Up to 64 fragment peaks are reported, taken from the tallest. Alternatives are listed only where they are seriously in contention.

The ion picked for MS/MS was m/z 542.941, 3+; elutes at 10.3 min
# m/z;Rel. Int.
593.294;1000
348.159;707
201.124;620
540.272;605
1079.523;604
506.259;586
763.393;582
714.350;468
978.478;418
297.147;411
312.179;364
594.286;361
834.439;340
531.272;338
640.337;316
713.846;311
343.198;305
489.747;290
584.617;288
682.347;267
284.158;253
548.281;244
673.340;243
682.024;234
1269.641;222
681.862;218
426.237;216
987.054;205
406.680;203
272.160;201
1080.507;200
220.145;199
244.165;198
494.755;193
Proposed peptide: TVM(+15.99)K(+72.02)TGSAGLSGHHR
Certainty: 90%
Modified residues: oxidation on M3 and lactylation on K4
Calculated mass: 1625.7944 Da
Intensity explained: 69%
Cleavages seen: 9 of 14
Organism: Homo sapiens
Observed mass: 1625.801 Da
Stretches of unproven order: T1-V2, G6-S7, G9-L10, G12-H13, H14-R15
Fragment assignments: y2 312.179, y4 506.259, y5 593.294, y5 2+ 297.147, y7 763.393, y8 834.439, y10 978.478, y10 2+ 489.747, y11 1079.523, y11 2+ 540.272, y12 2+ 640.337, y13 2+ 713.846, b2 201.124, b3 348.159, b4 548.281, y11-H2O 2+ 531.272, b3-CH4SO 284.158, y13 2+ isotope 714.350

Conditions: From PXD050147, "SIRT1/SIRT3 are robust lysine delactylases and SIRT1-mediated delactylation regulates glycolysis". Biological source: Homo sapiens. Sample conditions: strain: HepG2; material: cells; health: hepatoblastoma; genotype: SIRT1 knockout; extract: lysine lactylation peptide enrichment (pan anti-Kla). The digesting enzyme was trypsin. The instrument was Q Exactive HF, and the fragmentation method was HCD.